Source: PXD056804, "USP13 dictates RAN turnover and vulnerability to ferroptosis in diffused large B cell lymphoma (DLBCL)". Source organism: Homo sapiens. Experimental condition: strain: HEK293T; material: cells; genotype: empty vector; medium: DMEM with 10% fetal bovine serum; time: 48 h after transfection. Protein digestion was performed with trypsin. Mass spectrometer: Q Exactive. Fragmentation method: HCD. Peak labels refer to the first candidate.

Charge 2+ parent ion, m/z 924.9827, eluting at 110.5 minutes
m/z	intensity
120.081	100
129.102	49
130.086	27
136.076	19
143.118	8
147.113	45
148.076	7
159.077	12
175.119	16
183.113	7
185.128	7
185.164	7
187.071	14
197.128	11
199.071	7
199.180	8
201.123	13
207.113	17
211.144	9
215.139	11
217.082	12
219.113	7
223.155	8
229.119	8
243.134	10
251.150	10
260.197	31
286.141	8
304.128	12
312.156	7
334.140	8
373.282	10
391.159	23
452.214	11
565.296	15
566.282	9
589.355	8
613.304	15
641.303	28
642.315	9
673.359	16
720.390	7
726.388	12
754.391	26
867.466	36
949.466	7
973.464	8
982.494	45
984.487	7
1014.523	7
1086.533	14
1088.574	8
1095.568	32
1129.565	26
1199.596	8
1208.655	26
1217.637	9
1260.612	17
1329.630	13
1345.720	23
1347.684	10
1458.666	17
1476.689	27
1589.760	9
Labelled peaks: 147.11 -> y_1 | 260.20 -> y_2 | 373.28 -> y_3 | 589.36 -> y_5 | 720.39 -> y_6 | 1095.57 -> y_9 | 1208.66 -> y_10 | 1345.72 -> y_11 | 673.36 -> y_11²⁺ | 187.07 -> b_2 | 334.14 -> b_3 | 391.16 -> b_4 | 641.30 -> b_6 | 754.39 -> b_7 | 867.47 -> b_8 | 982.49 -> b_9 | 1129.57 -> b_10 | 565.30 -> b_10²⁺ | 1260.61 -> b_11 | 1476.69 -> b_13 | 1589.76 -> b_14 | 129.10 -> y_1-H2O | 130.09 -> y_1-NH3 | 1329.63 -> b_12-H2O | 1458.67 -> b_13-H2O | 159.08 -> a_2 | 613.30 -> a_6 | 726.39 -> a_7 | 199.07 -> int(SE-H2O) | 201.12 -> int(ID-CO) | 215.14 -> int(EI-CO) | 217.08 -> int(SE) | 219.11 -> int(AF) | 223.16 -> int(LH-CO) | 229.12 -> int(ID) | 243.13 -> int(EI) | 251.15 -> int(LH) | 120.08 -> Imm-F | 642.32 -> b_6 M+1
Match: N[+0.9840]AFGLHLIDFMSEILK (confident, 99%)
Formula: C86H133N19O24S
Calculated mass: 1847.9492 Da
Precursor error: +0.9 ppm
Matched intensity: 77%
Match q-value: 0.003
Organism: Homo sapiens
Neutral mass: 1847.951 Da
Order not fixed by the main ion series: N1-A2, S12-E13